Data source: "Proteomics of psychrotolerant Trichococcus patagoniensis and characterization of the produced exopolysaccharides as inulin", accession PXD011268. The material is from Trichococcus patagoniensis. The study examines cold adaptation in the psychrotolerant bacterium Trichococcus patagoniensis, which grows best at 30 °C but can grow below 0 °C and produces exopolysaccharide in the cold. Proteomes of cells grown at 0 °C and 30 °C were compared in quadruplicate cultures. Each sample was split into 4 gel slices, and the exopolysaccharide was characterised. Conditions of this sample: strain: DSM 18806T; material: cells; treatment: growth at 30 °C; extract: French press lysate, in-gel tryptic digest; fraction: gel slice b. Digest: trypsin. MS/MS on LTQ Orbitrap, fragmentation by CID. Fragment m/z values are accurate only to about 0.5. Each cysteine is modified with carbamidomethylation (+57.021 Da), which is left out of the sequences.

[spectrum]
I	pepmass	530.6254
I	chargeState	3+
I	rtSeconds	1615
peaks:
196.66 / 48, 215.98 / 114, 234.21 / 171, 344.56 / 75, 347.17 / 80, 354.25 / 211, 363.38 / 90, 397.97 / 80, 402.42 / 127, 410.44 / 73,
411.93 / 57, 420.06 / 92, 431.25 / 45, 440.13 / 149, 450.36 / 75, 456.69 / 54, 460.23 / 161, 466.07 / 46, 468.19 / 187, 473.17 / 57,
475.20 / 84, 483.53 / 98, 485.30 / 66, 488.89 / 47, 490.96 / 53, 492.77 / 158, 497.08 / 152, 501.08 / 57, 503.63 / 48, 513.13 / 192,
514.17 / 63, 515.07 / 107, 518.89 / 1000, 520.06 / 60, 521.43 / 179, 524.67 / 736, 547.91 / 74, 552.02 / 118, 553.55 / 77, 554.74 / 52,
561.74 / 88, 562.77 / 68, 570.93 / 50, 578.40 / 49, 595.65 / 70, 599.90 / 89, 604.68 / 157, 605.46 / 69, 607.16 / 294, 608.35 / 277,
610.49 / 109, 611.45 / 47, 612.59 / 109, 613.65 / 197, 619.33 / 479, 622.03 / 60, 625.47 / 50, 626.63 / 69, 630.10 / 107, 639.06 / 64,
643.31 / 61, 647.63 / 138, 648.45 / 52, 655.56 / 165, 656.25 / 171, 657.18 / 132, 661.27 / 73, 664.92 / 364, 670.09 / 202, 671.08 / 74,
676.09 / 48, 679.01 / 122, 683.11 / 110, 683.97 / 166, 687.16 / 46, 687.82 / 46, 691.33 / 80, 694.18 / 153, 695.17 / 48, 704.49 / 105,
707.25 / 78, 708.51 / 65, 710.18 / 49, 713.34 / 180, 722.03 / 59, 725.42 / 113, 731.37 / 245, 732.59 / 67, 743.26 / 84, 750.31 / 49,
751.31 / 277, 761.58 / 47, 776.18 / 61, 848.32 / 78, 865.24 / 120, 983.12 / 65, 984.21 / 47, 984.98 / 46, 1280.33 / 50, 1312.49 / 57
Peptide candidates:
- (-17.03)-QIKDKENGSFLLSK [confident, 99%]
PTMs: cyclisation to pyroglutamate on the N-terminus; Molecular formula: C71H116N18O23; Mass error: +5.2 ppm; Matched intensity: 31%; Source protein: SSU ribosomal protein S1P (C8U37_10772, A0A2T5ILJ9); Neutral mass: 1588.854 Da
Peaks accounted for:
- 524.67: parent-H2O^3
- 619.33: y_11^2
- 607.16: y_5
- 751.31: y_7
- 468.19: b_4
- 713.34: b_13-H2O^2
- 234.21: y_2
- 460.23: y_4
- 694.18: y_6
- 679.01: b_12^2
- 865.24: y_8
- 215.98: y_2-H2O
- 725.42: b_6
- 683.11: y_12^2
- 420.06: b_7^2
- 363.38: b_6^2
- 561.74: y_10^2
- 347.17: y_3
- 707.25: b_6-H2O
- 695.17: y_6 13C